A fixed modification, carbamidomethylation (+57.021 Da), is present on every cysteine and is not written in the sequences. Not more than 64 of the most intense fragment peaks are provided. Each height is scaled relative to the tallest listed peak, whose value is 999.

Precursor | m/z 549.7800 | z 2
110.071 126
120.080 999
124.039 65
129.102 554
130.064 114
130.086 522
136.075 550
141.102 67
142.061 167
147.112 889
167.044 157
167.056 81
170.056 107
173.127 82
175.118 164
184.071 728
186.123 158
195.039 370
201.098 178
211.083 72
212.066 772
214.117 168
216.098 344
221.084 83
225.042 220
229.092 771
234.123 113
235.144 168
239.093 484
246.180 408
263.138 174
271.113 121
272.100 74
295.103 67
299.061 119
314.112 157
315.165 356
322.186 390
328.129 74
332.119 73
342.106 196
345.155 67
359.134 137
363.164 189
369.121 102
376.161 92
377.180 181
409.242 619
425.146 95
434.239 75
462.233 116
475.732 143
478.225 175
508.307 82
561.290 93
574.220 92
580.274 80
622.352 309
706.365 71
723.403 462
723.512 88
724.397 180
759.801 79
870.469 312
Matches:
1) NNFTNVYVK (99%)
Modifications: none | Elemental formula: C50H75N13O15 | Explained intensity: 65% | Bonds covered: 7 of 8 | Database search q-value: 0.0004 | Protein match: Polyadenylate-binding protein (DASC09_002680, A0AAV5QDP0)
Fragment annotation:
immonium F 120.080
y(1)-H2O 129.102
y(1)-NH3 130.086
immonium Y 136.075
y(1) 147.112
internal-NV-CO 186.123
a(2) 201.098
b(2)-H2O 211.083
b(2)-NH3 212.066
internal-NV 214.117
internal-TN 216.098
b(2) 229.092
internal-VY-CO 235.144
y(2) 246.180
internal-VY 263.138
internal-TNV 315.165
internal-NFT-H2O 345.155
b(3)-NH3 359.134
internal-NFT 363.164
b(3) 376.161
internal-NVY 377.180
y(3) 409.242
internal-FTNV 462.233
internal-TNVY 478.225
y(4) 508.307
b(5)-NH3 574.220
y(5) 622.352
y(6) 723.403
y(7) 870.469

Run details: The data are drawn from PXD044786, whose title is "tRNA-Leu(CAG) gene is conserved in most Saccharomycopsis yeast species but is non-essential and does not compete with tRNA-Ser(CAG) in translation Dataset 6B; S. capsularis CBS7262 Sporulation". Sample species: Saccharomycopsis capsularis. The protease here was trypsin. Measured on Q Exactive (HCD).